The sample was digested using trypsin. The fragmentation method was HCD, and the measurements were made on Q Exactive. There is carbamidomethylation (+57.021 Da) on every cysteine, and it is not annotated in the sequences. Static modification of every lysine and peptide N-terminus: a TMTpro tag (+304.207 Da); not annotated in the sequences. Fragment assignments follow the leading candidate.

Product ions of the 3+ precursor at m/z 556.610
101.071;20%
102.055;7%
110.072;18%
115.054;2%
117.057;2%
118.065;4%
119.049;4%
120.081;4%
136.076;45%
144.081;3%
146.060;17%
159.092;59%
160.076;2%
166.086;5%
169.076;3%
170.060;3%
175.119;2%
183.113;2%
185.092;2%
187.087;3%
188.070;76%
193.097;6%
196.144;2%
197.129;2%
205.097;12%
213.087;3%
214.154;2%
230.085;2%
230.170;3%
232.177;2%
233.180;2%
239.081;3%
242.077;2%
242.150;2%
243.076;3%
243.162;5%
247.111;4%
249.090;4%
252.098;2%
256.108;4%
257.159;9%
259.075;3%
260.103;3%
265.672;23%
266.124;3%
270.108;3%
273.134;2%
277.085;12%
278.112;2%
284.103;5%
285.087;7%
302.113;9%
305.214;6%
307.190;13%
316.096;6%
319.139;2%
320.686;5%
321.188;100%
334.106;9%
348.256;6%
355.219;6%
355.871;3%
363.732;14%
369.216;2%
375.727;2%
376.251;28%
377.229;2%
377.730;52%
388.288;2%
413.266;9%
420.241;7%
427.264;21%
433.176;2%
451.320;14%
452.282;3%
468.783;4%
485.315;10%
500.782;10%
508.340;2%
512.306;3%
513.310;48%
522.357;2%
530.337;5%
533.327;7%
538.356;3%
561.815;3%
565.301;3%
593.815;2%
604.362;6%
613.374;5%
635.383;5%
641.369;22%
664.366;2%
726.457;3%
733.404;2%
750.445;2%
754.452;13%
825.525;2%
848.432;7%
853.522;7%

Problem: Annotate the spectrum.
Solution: 205.097 is y1 +W; 319.139 is y2 +N; 376.251 is b1 +A; 513.310 is b2 +H; 257.159 is b2^2; 641.369 is b3 +Q; 321.188 is b3^2; 754.452 is b4 +L; 377.730 is b4^2; 853.522 is b5 +V; 427.264 is b5^2; 500.782 is b6^2 +M(+15.99); 565.301 is b7^2 +E; 593.815 is b8^2 +G; 187.087 is y1-H2O; 302.113 is y2-NH3; 369.216 is b4-NH3^2; 348.256 is a1; 485.315 is a2; 613.374 is a3; 726.457 is a4; 825.525 is a5; 214.154 is int(QL-CO); 242.150 is int(QL); 247.111 is int(VM(+15.99)); 249.090 is int(M(+15.99)E-CO); 259.075 is int(M(+15.99)E-H2O); 266.124 is int(HQ); 277.085 is int(M(+15.99)E); 278.112 is int(YN); 316.096 is int(M(+15.99)EG-H2O); 334.106 is int(M(+15.99)EG); 433.176 is int(VM(+15.99)EG); 101.071 is imm. Q; 102.055 is imm. E; 110.072 is imm. H; 136.076 is imm. Y; 159.092 is imm. W; 305.214 is intact tag

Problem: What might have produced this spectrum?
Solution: AHQLVM(+15.99)EGYNW
Est. probability: 99%

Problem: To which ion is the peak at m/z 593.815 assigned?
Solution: m/z 593.815 corresponds to b8^2, i.e. the first 8 residues (AHQLVMEG), charge 2+.

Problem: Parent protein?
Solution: Serine/threonine-protein phosphatase 2A catalytic subunit alpha isoform (PPP2CA, P67775), residues 240 to 250 (not unique: other genes encoding it, 1).

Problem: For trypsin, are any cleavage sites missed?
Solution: None.

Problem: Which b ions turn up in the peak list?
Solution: b1, b2, b3, b4, b5, b6, b7 and b8.